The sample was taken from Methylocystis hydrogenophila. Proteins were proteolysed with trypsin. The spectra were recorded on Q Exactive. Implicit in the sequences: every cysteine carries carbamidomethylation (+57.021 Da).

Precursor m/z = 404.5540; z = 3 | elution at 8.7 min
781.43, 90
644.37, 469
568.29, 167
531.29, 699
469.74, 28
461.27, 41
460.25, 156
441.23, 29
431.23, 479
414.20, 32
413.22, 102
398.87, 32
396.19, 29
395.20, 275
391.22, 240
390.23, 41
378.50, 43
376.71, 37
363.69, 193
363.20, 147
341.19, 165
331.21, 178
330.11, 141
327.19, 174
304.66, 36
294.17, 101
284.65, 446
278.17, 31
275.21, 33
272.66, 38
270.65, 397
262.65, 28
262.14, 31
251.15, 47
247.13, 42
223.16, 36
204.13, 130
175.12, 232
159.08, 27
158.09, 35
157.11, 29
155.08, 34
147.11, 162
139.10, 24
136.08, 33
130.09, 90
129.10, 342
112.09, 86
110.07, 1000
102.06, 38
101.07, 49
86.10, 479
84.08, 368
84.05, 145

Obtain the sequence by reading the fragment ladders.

Charge 3+ and m/z 404.5540 put the neutral mass of the precursor at 1210.640 Da.

For the y series, read from the C-terminus and start from water plus a proton (19.018):
y1 175.12: +156.10 = R
y 331.21: +156.09 = tentatively R, or G + V, order unknown
y 460.25: +129.04 = E
y 531.29: +71.04 = A
y 644.37: +113.08 = L/I
y 781.43: +137.06 = H
How far from the last y ion to MH+? 430.22 = a gap (residues unknown)

Start at 1.007 (a proton) and follow the b series from the N-terminus:
b2 294.17: +293.16 = tentatively H + R, order unknown
b3 431.23: +137.06 = H
b4 568.29: +137.06 = H

So far the sequence reads {293.16}HHLAE{156.09}R, with masses in place of the unread parts. Any L could be I.

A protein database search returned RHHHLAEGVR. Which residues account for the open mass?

Gap 293.16 -> RH (293.160)
Gap 156.09 -> GV (156.090)
Its calculated mass is 1210.643 Da, and the precursor gives 1210.640.

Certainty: very strong, 99%
Peak identities: immonium E-H2O 84.05; immonium L/I 86.10; immonium E 102.06; immonium H 110.07; immonium R-NH3 112.09; y1-H2O 157.11; y1-NH3 158.09; y1 175.12; HL-CO internal 223.16; HL internal 251.15; b4^2 284.65; b2 294.17; y3 331.21; b5^2 341.19; b6^2 376.71; y7^2 391.22; b3-H2O 413.22; b3-NH3 414.20; b3 431.23; b7^2 441.23; y4 460.25; b8^2 469.74; y5 531.29; b4 568.29; y6 644.37; y7 781.43